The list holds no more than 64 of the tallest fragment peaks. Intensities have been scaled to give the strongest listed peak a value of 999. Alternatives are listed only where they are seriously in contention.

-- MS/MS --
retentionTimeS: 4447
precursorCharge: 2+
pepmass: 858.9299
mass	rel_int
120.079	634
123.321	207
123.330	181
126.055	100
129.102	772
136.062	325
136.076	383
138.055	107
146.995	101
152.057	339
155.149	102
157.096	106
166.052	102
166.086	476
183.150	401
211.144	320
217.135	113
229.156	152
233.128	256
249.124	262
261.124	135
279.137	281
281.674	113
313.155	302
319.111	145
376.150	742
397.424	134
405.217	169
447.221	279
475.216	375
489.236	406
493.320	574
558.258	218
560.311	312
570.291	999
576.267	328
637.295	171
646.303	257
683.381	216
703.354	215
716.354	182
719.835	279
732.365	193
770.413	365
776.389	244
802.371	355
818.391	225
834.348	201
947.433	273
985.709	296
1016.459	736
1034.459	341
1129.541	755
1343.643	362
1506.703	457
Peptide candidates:
* LPYDVTEESIKEFF (confidence 99%)
Mods: none
Error: +9.2 ppm
Explained intensity: 60%
Bond coverage: 11 of 13
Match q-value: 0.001
Taxon: Homo sapiens
Observed mass: 1715.845 Da
Stretches of unproven order: T6-E7, K11-E12
Assigned peaks:
- 120.079: immonium F
- 136.076: immonium Y
- 166.086: y1
- 183.150: a2
- 211.144: b2
- 233.128: internal-PY-CO
- 261.124: internal-PY
- 313.155: y2
- 376.150: internal-PYD
- 405.217: internal-KEF
- 475.216: internal-PYDV
- 489.236: b4
- 570.291: y4
- 576.267: internal-PYDVT
- 683.381: y5
- 770.413: y6
- 776.389: b13++
- 802.371: y13++
- 818.391: b7
- 947.433: b8
- 1016.459: b9-H2O
- 1034.459: b9
- 1129.541: y9
- 1343.643: y11
- 1506.703: y12

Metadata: Source species: Homo sapiens. Recorded for this sample: strain: C1R.B*35:01; material: B-lymphoblastoid cells; genotype: transfected with HLA-B*35:01; treatment: uninfected; extract: HLA class I peptides immunopurified with W6/32 antibody; fraction: pool 5. Digestion protocol: none (no protease). Measurements were performed with Q Exactive as the instrument.